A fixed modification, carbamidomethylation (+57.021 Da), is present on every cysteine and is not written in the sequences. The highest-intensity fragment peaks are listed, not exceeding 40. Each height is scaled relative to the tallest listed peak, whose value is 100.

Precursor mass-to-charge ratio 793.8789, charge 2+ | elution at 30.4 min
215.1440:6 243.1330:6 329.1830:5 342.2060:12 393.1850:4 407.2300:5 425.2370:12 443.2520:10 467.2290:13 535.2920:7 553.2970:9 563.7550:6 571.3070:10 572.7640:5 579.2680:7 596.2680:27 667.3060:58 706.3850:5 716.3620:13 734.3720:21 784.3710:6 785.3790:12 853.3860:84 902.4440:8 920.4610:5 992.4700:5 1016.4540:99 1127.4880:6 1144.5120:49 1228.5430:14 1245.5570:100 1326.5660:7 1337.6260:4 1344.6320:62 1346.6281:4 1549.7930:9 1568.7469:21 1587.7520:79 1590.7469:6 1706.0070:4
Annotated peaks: b2+ (243.1330) | internal-VTQ (329.1830) | b3+ (342.2060) | b4-H2O+ (425.2370) | b4+ (443.2520) | y3+ (467.2290) | b5-H2O+ (553.2970) | y8-H2O++ (563.7550) | b5+ (571.3070) | y8++ (572.7640) | y4+ (596.2680) | y5+ (667.3060) | a6+ (706.3850) | b6-H2O+ (716.3620) | b6+ (734.3720) | p-NH3++ (785.3790) | y6+ (853.3860) | b7-H2O+ (902.4440) | b7+ (920.4610) | y7+ (1016.4540) | y8-NH3+ (1127.4880) | y8+ (1144.5120) | y9-NH3+ (1228.5430) | y9+ (1245.5570) | y10+ (1344.6320)
Candidate peptides:
1. EIVTQYWAEYER (prob. 0.99)
Modifications: none
Chemical formula: C73H103N17O23
Monoisotopic mass: 1585.7413 Da
Intensity explained: 79%
Backbone bonds with an ion: 8 of 11
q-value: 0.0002
Protein: t-SNARE coiled-coil homology domain-containing protein (AM587_10007779, A0A0W8D186)
Residues: 117-128

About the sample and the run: Source organism: Phytophthora nicotianae. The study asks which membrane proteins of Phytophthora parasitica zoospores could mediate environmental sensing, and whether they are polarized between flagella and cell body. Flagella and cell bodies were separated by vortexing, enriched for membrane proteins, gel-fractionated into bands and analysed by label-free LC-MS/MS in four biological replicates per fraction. Flagella and cell bodies separated, membrane proteins enriched (Mem-PER kit), SDS-PAGE gel bands trypsin-digested, C18 desalted; nanoElute C18 Aurora column, timsTOF Pro, positive DDA-PASEF, PEAKS label-free quantification. Experimental condition: material: zoospore flagella membrane fraction; time: zoospore stage; medium: V8 liquid medium, then 2% water agar for 7 days, zoospores released in water; extract: membrane-enriched (Mem-PER), SDS-PAGE gel band in-gel tryptic digest. Digestion was done with trypsin. The instrument in this experiment was timsTOF Pro.